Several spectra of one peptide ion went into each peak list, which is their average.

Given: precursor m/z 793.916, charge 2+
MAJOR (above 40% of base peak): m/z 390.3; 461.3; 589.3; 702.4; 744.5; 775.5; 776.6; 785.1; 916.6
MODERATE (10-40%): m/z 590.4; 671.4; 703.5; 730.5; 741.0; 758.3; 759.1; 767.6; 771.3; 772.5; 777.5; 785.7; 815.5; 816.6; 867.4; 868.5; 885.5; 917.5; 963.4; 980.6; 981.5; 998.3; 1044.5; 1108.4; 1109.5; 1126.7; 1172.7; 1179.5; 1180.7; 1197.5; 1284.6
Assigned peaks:
390.3 → y3 +SQR
461.3 → y4 +A
589.3 → y5 +Q
702.4 → y6 +L
815.5 → y7 +I
916.6 → y8 +T
1044.5 → y9 +Q
1172.7 → y10 +Q
671.4 → b7
772.5 → b8 +T
885.5 → b9 +I
1126.7 → b11 +LQ
1284.6 → b13 +AS
867.4 → b9-H2O
980.6 → b10-H2O
981.5 → b10-NH3
1180.7 → b12-NH3
785.1 → p-H2O^2+
590.4 → y5 M+1
703.5 → y6 M+1
816.6 → y7 M+1
917.5 → y8 M+1
Suggested sequence: GNGSVQQTILQASQR - very strong, 99%
PTMs: none
Molecular formula: C64H111N23O24
Monoisotopic mass: 1585.8172 Da
Bonds covered: 9 of 14
Protein: Sensitive to high expression protein 9 homolog, mitochondrial (she9, Q9P6N3)
Location: 23-37
Stretches of unproven order: G1-V5, Q14-R15

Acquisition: The sample was sourced from Schizosaccharomyces pombe. The spectra were recorded with CID fragmentation. Fragments were measured at unit resolution, so match them within 0.5 m/z.